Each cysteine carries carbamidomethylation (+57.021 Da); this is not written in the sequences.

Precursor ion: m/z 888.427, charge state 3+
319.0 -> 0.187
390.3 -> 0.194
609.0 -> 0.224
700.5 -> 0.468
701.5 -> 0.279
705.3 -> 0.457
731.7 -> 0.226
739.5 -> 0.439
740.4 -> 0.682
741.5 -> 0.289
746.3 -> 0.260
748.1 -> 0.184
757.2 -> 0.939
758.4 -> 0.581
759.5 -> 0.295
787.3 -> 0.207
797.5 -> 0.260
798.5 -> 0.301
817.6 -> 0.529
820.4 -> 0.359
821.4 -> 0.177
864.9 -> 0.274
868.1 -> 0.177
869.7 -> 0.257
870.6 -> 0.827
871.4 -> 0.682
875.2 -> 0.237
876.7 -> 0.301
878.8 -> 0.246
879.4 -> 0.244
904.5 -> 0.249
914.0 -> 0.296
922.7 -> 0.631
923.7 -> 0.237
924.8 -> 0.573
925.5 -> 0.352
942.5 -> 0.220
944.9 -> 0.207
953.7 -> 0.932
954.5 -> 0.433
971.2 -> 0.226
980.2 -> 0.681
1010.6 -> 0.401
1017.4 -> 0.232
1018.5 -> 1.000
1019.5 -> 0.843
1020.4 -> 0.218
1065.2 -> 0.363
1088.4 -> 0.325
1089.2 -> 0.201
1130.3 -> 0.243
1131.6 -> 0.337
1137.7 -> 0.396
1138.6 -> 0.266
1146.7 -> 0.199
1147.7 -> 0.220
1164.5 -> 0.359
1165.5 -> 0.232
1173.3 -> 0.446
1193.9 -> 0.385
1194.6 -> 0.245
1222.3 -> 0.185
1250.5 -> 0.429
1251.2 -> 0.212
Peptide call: VNASYGLDPNVANAIM(ox)EAAQEVADGK 90%
PTMs: oxidation on M16; Molecular formula: C112H179N31O42S; Calculated monoisotopic mass: 2662.2545 Da; Share of listed intensity explained: 27%; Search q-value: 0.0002; Observed mass: 2662.259 Da
Ions assigned: y3 at 319.0; y4 at 390.3; b7 at 705.3; y14++ at 731.7; y7 at 746.3; b8 at 820.4; b8 iso1 at 821.4; y17-H2O++ at 864.9; b17-H2O++ at 879.4; y18++ at 922.7; y19-H2O++ at 971.2; y19++ at 980.2; y10 at 1017.4; y21++ at 1065.2; b21++ at 1088.4; b22++ at 1137.7; y22++ at 1146.7; y11 at 1164.5; y11 iso1 at 1165.5; b23++ at 1173.3

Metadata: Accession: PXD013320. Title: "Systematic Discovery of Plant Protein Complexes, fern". Organism of origin: Ceratopteris richardii. Recorded for this sample: run type: fraction series; material: frond extract; extract: native extract, size exclusion chromatography. The digest was prepared with trypsin. The mass spectrometer used for acquisition was Orbitrap Fusion. Fragment m/z values are accurate only to about 0.5.